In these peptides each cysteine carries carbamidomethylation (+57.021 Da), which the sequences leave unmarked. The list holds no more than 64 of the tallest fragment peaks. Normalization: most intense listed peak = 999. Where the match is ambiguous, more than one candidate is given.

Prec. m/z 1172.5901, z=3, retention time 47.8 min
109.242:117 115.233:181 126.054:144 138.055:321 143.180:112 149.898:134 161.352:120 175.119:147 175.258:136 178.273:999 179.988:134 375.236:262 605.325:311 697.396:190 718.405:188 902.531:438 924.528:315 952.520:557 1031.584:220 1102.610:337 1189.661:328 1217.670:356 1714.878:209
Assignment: LQALDRPASPPAPSGSQQGPEEEAAEALLTETVR
Confidence in the match: 90%
Also possible: none in contention
PTMs: none
Formula: C149H243N43O55
Precursor mass error: -1.6 ppm
Matched intensity: 53%
Cleavages seen: 10 of 33
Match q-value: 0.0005
Protein's organism: Homo sapiens
Precursor neutral mass: 3514.748 Da
Termini: one end was not made by the enzyme
Stretches of unproven order: L1-R6, P7-S9, P10-A12, P13-A24, A27-L28, T30-E31, T32-V33
Identified fragments: 952.520: b9; 902.531: y8; 1217.670: b12; 1102.610: y10; 924.528: a9; 605.325: y5; 375.236: y3; 1031.584: y9; 697.396: b6; 718.405: y6; 175.119: y1

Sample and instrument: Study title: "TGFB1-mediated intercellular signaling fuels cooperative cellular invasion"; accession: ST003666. Sample organism: Homo sapiens. Experimental condition: material: conditioned medium; strain: leader subpopulation. Cleaved with trypsin. Fragmentation by HCD; spectra measured on Thermo Orbitrap Fusion Lumos Tribrid.